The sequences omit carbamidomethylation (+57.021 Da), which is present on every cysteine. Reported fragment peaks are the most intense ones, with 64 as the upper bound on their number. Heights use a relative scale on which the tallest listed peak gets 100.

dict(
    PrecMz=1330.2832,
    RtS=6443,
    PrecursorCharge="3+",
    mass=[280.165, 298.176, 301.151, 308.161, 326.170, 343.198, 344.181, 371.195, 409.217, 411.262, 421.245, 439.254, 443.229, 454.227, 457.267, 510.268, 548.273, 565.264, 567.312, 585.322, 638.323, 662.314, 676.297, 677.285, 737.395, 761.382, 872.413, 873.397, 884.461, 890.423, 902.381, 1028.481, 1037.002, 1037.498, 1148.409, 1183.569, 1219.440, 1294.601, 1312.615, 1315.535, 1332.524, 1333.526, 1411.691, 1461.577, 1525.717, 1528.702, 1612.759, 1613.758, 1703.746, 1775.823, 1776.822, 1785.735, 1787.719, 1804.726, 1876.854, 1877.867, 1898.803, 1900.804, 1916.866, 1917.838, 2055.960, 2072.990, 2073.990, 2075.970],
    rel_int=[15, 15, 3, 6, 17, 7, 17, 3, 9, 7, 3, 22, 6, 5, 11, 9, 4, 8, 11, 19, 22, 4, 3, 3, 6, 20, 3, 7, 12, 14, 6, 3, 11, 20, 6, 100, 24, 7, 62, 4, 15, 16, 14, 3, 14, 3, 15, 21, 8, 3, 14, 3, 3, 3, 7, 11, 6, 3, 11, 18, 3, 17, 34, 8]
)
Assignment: ELTIQPGCSSGQACENALPVTYSNVEPSDFVQTFSR (confidence 90%)
Theoretical neutral mass: 3987.8255 Da
Precursor mass error: +0.6 ppm
Matched intensity: 73%
Cleavages seen: 16 of 35
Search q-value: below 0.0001
Identified fragments:
280.165 int. PVT-H2O
298.176 int. PVT
301.151 int. SNV
326.170 b3-H2O
343.198 int. TIQ
344.181 b3
409.217 y3
411.262 int. LPVT
439.254 b4-H2O
457.267 b4
510.268 y4
548.273 int. PVTYS
567.312 b5-H2O
585.322 b5
638.323 y5
662.314 int. PVTYSN
737.395 y6
884.461 y7
1028.481 y18-NH3^2
1037.002 y18^2
1037.498 y18^2 isotope
1183.569 y10
1294.601 y11-H2O
1312.615 y11
1411.691 y12
1525.717 y13
1612.759 y14
1613.758 y14 isotope
1775.823 y15
1785.735 b17-H2O
1876.854 y16
1877.867 y16 isotope
1898.803 b18-H2O
1916.866 b18
2055.960 y18-NH3
2072.990 y18
2073.990 y18 isotope

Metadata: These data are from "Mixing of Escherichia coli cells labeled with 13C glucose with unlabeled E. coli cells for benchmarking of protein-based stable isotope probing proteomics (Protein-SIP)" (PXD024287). The sample comes from Escherichia coli. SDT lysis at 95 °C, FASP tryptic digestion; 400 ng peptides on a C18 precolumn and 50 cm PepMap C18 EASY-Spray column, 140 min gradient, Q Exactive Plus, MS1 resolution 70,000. The sample: strain: K-12; material: cell pellet; medium: M9 minimal medium with glucose. Digested with trypsin. Spectra were acquired by HCD fragmentation; the instrument was Q Exactive Plus.